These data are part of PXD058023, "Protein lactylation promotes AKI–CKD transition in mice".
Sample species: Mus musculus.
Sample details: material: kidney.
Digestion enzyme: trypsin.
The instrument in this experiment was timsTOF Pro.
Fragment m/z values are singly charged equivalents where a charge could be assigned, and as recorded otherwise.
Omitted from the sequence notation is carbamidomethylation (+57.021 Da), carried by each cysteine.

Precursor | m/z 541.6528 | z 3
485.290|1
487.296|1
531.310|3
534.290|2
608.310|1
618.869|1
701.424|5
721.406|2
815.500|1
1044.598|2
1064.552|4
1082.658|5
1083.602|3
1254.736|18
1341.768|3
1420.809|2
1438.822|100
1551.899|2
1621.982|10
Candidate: ALPSPIEK(hib)TISKPR, probability 85%; alternatively anything else, probability 15%
Modifications: hydroxyisobutyrylation on K8 | Chemical formula: C73H127N19O22 | Calculated mass: 1621.9403 Da | Bond coverage: 7 of 13
Peaks accounted for: 1438.822 -> y12 | 1254.736 -> y10 | 701.424 -> y6 | 1341.768 -> y11 | 1420.809 -> y12-H2O | 1551.899 -> y13 | 1044.598 -> y8 | 487.296 -> y4 | 618.869 -> y10-H2O^2+